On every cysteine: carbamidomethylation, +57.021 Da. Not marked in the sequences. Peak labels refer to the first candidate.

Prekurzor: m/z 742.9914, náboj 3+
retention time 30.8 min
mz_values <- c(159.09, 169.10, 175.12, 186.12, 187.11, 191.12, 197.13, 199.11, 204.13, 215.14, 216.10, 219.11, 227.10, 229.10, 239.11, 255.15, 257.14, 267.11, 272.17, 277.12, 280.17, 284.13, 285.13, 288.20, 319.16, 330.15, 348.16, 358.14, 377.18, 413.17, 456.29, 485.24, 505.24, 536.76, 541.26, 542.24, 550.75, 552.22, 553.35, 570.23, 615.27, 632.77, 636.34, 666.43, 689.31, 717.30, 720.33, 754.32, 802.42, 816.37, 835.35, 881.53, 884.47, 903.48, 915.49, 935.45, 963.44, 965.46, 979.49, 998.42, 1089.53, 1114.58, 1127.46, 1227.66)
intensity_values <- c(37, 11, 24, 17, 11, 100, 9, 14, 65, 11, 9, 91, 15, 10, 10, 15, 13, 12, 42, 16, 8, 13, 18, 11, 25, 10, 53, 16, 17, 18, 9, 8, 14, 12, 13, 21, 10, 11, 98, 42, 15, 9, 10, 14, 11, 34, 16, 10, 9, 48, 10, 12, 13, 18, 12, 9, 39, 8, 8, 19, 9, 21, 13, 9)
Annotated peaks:
m/z 204.13: y2+ +GK
m/z 319.16: y3+ +D
m/z 505.24: y4+ +W
m/z 720.33: y6+ +TN
m/z 835.35: y7+ +D
m/z 998.42: y8+ +Y
m/z 1127.46: y9+ +E
m/z 632.77: y10++ +H
m/z 570.23: b5+
m/z 717.30: b6+ +F
m/z 816.37: b7+ +V
m/z 963.44: b8+ +F
m/z 550.75: b9++ +H
m/z 615.27: b10++ +E
m/z 754.32: b12++ +YD
m/z 186.12: y2-H2O+
m/z 187.11: y2-NH3+
m/z 552.22: b5-H2O+
m/z 542.24: b9-NH3++
m/z 689.31: a6+
m/z 935.45: a8+
m/z 159.09: Imm-W
Suggested sequence: (-17.03)-QGYTHFVFHEYDTNWDGK, probability 0.99
Elemental formula: C104H131N25O31; Explained intensity: 36%; Bonds covered: 11 of 17; Protein match: Vitamin B12-dependent ribonucleotide reductase (nrdJ, A0A0K2GCN6); Residues: 356-373; Precursor neutral mass: 2225.952 Da; Order taken from the database: Q1-H5, T13-N14, G17-K18

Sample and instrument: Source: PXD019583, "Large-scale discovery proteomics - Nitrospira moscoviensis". The sample analysed here came from Nitrospira moscoviensis. Sample details: strain: M-1; genome: NZ_CP011801.1; material: cells; medium: NOB mineral salts medium with nitrite; setting: membrane bioreactor, steady state; extract: membrane protein fraction (DDM solubilised). Digestion was done with trypsin. These spectra were measured on Q Exactive.